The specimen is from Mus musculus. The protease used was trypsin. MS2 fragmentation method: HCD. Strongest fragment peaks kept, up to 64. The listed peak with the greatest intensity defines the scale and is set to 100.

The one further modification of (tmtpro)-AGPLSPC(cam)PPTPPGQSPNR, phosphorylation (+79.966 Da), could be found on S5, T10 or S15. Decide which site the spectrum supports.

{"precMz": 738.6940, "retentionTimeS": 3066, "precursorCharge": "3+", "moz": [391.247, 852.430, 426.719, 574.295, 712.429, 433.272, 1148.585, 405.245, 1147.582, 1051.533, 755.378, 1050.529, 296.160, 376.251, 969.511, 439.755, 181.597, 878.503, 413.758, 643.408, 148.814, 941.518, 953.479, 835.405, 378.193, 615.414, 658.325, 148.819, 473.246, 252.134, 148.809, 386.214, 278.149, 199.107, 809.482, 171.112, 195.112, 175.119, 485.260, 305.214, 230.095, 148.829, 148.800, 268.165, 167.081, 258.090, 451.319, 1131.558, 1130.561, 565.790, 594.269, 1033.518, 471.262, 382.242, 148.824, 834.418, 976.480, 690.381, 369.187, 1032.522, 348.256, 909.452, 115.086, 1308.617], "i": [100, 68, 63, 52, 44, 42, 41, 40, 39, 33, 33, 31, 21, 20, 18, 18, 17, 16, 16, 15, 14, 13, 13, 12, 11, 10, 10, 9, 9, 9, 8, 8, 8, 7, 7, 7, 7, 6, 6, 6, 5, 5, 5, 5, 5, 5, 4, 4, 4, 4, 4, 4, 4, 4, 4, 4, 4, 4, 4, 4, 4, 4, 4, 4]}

y11(2+) at 574.295, y10 at 1050.529 and y11 at 1147.582 can be explained by S5 but not by T10. Supporting ion data: y8(2+) at 426.719, y11(2+) at 574.295 and y8 at 852.430. Fit: S5, not S15. The modification is assigned to S5: (tmtpro)-AGPLS(ph)PC(cam)PPTPPGQSPNR.

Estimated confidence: confident, 99%
What each peak is: 171.112 int. PT-CO, 175.119 y1, 195.112 int. PP, 199.107 int. PT, 230.095 int. PC(cam)-CO, 252.134 int. PPG, 258.090 int. PC(cam), 268.165 int. GPL, 278.149 int. PPT-H2O, 296.160 int. PPT, 305.214 tag ion, 348.256 a1, 369.187 y3-NH3, 376.251 b1, 378.193 y7(2+), 386.214 y3, 426.719 y8(2+), 433.272 b2, 473.246 y4, 574.295 y11(2+), 615.414 a4, 643.408 b4, 658.325 y6, 712.429 b5-H3PO4, 755.378 y7, 809.482 b6-H3PO4, 834.418 y8-H2O, 835.405 y8-NH3, 852.430 y8, 953.479 y9, 969.511 b7-H3PO4, 1032.522 y10-H2O, 1033.518 y10-H2O+i, 1050.529 y10, 1051.533 y10+i, 1130.561 y11-NH3, 1131.558 y11-NH3+i, 1147.582 y11, 1148.585 y11+i